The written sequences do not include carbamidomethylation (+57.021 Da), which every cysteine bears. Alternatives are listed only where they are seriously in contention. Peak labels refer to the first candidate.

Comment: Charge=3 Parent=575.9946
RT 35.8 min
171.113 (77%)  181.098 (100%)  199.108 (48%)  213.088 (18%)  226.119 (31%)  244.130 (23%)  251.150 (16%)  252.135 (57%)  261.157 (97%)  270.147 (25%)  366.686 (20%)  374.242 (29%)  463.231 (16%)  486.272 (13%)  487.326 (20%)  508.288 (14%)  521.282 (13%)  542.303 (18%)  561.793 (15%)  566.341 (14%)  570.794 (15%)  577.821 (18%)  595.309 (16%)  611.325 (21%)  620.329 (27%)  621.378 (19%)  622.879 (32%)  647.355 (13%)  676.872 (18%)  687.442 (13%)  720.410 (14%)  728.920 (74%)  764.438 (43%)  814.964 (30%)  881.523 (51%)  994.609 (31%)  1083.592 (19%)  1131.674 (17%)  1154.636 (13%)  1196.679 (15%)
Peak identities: 171.113 a2 | 181.098 b2-H2O | 199.108 b2 | 213.088 int PD | 244.130 y2-NH3 | 251.150 int LH | 252.135 b3-H2O | 261.157 y2 | 270.147 b3 | 366.686 b7++ | 374.242 y3 | 463.231 int PDLH | 487.326 y4 | 561.793 b11-H2O++ | 566.341 y10++ | 570.794 b11++ | 595.309 b6 | 611.325 b12-H2O++ | 620.329 b12++ | 622.879 y11++ | 676.872 b13++ | 687.442 y6 | 720.410 y13-NH3++ | 728.920 y13++ | 764.438 y14++ | 814.964 y15++ | 881.523 y8 | 994.609 y9 | 1131.674 y10
Peptide call: PTAPDLHLGHTVLINK (firm)
Mods: none | Intensity explained: 84% | Precursor neutral mass: 1724.962 Da | Order not fixed by the main ion series: P4-D5, G9-H10, N15-K16

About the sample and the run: Proteins were proteolysed with trypsin. MS2 spectra: HCD, acquired on Q Exactive HF.